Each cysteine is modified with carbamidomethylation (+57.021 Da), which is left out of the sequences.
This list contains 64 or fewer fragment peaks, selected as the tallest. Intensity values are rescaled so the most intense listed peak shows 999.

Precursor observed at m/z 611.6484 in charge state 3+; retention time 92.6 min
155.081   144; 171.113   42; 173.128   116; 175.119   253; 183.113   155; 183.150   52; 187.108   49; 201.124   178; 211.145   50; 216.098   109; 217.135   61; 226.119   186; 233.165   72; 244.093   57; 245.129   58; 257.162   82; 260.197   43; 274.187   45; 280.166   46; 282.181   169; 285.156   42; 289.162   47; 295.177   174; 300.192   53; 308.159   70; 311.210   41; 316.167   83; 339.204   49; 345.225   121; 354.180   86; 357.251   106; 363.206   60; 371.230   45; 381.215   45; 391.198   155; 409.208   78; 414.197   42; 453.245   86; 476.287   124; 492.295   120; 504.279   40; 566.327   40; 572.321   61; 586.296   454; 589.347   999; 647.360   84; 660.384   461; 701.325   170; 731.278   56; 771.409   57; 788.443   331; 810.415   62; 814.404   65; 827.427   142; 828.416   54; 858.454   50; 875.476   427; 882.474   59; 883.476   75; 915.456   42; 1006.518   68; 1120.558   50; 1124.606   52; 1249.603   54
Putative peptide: ISVAGGVENMSQAPFAVR (confident, 99%)
Chemical formula: C79H129N23O25S
Monoisotopic mass: 1831.9251 Da
Precursor error: -0.9 ppm
Bond coverage: 14 of 17
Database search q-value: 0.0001
From protein: Putative acetyl transferase (Bmat1, C6L8Q2)
Residues: 115-132
Taxon: Bombyx mori
Assigned peaks: 175.119: y1, 274.187: y2, 345.225: y3, 492.295: y4, 589.347: y5, 295.177: y5++, 660.384: y6, 788.443: y7, 875.476: y8, 1006.518: y9, 1120.558: y10, 1249.603: y11, 201.124: b2, 300.192: b3, 371.230: b4, 827.427: b9, 257.162: y2-NH3, 572.321: y5-NH3, 858.454: y8-NH3, 183.113: b2-H2O, 282.181: b3-H2O, 566.327: b7-H2O, 173.128: a2, 171.113: internal VA, 187.108: internal SV, 216.098: internal SQ, 217.135: internal PF-CO, 244.093: internal EN, 245.129: internal PF, 285.156: internal VAGG, 316.167: internal APF

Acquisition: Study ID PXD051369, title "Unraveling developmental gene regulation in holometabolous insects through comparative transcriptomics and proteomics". The sample is from Bombyx mori. enzyme=trypsin. Mass spectrometer: Orbitrap Exploris 480. Fragmentation method: HCD.